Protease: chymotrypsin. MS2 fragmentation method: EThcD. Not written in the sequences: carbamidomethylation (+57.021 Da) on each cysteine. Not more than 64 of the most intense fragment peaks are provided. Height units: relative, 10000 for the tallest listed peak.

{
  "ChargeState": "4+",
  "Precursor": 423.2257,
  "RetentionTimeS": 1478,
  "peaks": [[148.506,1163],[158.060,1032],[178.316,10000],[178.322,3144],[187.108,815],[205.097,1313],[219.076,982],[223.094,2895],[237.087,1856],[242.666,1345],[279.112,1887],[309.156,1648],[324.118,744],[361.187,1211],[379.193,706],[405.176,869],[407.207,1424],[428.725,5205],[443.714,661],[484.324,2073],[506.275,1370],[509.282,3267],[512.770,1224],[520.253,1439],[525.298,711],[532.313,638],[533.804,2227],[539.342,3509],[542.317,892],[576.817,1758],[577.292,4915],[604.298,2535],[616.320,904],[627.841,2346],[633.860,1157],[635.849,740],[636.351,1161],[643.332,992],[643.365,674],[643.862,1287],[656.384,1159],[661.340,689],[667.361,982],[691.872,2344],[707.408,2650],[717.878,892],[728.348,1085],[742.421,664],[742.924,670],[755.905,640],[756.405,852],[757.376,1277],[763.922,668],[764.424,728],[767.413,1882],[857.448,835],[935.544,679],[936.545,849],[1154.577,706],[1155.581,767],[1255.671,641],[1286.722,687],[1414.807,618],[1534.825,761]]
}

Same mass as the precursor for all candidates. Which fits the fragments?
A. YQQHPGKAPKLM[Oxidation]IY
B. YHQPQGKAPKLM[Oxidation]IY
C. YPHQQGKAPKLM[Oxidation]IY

Answer: A (YQQHPGKAPKLM[Oxidation]IY). b, y, c and z ions matched to peaks: 11 for A, 9 for B and 9 for C.

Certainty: 99%
Assignments: 309.156 c2; 428.725 c7²⁺; 509.282 c13³⁺; 512.770 c9²⁺; 576.817 c10²⁺; 627.841 z11²⁺; 635.849 y11²⁺; 667.361 z5; 691.872 z12²⁺; 728.348 c6; 755.905 z13²⁺; 756.405 z13²⁺ 13C